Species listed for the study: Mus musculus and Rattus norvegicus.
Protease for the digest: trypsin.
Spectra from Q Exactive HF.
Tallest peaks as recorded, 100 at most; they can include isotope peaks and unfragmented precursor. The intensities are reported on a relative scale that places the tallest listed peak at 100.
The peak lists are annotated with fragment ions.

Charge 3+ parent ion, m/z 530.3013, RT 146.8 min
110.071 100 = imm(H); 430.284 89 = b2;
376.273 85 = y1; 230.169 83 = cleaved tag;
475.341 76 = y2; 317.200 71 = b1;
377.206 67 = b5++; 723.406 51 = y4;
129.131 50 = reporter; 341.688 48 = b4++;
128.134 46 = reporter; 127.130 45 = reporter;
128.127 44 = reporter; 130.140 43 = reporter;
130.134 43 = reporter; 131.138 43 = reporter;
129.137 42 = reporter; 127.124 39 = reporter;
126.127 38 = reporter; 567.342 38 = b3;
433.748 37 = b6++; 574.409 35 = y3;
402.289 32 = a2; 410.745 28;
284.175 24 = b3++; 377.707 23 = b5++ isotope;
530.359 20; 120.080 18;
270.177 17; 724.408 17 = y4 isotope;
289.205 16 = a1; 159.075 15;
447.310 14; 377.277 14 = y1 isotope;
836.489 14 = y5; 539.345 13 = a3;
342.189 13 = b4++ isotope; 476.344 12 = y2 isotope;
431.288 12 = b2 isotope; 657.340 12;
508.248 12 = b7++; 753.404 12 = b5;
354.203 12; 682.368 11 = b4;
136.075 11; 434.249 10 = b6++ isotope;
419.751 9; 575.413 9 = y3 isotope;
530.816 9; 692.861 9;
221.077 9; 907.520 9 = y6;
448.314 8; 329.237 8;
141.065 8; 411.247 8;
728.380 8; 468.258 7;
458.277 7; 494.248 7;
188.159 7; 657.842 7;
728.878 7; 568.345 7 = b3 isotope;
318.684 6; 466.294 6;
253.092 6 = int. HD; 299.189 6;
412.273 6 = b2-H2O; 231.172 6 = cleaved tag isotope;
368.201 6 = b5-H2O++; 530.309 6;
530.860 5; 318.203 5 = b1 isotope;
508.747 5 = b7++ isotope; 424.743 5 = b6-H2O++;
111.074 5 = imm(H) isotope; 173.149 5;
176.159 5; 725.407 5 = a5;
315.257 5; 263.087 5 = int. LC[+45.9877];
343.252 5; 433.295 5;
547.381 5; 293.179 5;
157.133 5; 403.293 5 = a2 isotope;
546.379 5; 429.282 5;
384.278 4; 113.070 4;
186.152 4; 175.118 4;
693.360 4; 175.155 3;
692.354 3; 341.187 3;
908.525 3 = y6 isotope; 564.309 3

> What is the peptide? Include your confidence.
[+229.1629]-SLHDALC[+45.9877]VVK[+229.1629] - 99%

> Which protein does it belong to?
T-complex protein 1 subunit alpha (Tcp1, P11983, Mus musculus), residues 391 to 400; the same sequence is also encoded elsewhere (other genes: 2).

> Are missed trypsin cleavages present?
Zero missed sites.

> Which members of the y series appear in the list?
y1, y2, y3, y4, y5 and y6.